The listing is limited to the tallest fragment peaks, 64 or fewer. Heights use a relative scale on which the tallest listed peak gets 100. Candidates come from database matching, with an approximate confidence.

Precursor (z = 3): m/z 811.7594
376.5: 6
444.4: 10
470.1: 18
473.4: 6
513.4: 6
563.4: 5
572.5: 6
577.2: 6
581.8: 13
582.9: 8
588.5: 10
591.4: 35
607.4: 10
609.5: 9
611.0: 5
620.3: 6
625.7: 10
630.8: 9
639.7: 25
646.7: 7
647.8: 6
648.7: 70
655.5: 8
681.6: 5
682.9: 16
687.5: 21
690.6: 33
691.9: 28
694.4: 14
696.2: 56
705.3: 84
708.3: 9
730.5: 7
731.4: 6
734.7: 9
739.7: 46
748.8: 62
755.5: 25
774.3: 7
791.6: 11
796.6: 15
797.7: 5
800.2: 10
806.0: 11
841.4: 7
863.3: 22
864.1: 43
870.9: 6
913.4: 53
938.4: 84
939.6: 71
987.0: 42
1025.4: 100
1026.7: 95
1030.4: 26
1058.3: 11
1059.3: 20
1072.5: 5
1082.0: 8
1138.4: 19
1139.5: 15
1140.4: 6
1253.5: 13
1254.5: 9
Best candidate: LGFGSFVDK[+229.1629]DISPFSYTAPR
Est. probability: 0.99
Modified residues: a TMT 6/10/11-plex tag on K9
Elemental formula: C111[13C]4H170N25[15N]O32
Monoisotopic mass: 2432.2579 Da
Error: -0.6 ppm
Backbone bonds with an ion: 13 of 19
Protein: Integrin beta-5 (Itgb5, O70309)
Precursor neutral mass: 2432.256 Da
Peak labels: y4+ = 444.4, y9++ = 513.4, y5+ = 607.4, b10++ = 648.7, y6+ = 694.4, b11++ = 705.3, b7+ = 708.3, b12++ = 748.8, y19+++ = 774.3, y7+ = 841.4, y13++ = 863.3, y14++ = 913.4, y8+ = 938.4, y9+ = 1025.4, y16++ = 1030.4, y17++ = 1058.3, b18-H2O++ = 1072.5, y10+ = 1138.4, y10+ isotope = 1139.5, y11+ = 1253.5, y11+ isotope = 1254.5

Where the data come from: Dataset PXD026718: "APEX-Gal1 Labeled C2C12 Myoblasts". In terms of species, the sample is from Mus musculus. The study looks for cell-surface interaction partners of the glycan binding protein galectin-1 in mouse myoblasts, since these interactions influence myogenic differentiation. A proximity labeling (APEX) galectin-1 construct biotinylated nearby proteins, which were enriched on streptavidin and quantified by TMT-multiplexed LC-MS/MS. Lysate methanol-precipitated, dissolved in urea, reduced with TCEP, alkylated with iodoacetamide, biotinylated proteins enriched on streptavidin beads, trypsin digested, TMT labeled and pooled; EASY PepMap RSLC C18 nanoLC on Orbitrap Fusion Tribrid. Experimental condition: strain: C2C12; material: myoblast cells; treatment: APEX-galectin-1 proximity labeling; extract: streptavidin enrichment of biotinylated proteins. Proteolytic enzyme: trypsin. Instrument: Orbitrap Fusion (fragmentation by CID). Fragments were measured at unit resolution, so match them within 0.5 m/z.